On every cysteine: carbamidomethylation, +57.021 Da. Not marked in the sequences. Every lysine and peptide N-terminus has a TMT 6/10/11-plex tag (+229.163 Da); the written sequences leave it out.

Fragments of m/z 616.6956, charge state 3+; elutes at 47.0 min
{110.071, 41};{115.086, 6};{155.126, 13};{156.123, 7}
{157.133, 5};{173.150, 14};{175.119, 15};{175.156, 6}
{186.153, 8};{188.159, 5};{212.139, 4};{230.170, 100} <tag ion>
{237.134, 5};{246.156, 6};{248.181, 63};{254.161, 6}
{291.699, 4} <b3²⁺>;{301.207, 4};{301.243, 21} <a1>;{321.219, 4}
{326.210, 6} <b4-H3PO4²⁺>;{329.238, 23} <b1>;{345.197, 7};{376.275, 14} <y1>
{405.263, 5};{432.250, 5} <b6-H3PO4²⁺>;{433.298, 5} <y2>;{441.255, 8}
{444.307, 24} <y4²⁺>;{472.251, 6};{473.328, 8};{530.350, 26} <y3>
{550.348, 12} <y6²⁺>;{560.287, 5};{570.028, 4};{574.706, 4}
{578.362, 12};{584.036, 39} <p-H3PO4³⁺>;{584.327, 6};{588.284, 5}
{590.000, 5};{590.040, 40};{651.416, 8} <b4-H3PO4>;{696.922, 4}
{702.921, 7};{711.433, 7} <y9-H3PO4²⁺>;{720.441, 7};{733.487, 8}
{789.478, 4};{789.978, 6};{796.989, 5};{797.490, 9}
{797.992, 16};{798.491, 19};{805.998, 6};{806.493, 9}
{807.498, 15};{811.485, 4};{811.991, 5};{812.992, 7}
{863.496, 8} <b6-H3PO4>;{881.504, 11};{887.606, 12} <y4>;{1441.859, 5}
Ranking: {"VPRS(+79.97)PDKPGK": "firm"}
Mods: phosphorylation on S4 | Elemental formula: C71[13C]12H142N18[15N]3O23P | Calculated monoisotopic mass: 1847.0639 Da | Mass error: +0.6 ppm | Bonds covered: 7 of 9 | Protein: Hepatocyte nuclear factor 3-beta (FOXA2, Q9Y261) | Protein's organism: Homo sapiens | Observed mass: 1847.065 Da

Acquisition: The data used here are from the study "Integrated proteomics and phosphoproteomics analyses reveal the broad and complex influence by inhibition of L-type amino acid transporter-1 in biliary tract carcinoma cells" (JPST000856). The sample was obtained from Homo sapiens. Sample details: strain: HuCCT1; material: biliary tract cancer cells; extract: IMAC phosphopeptide enrichment. The digest was prepared with trypsin. The instrument was Q Exactive.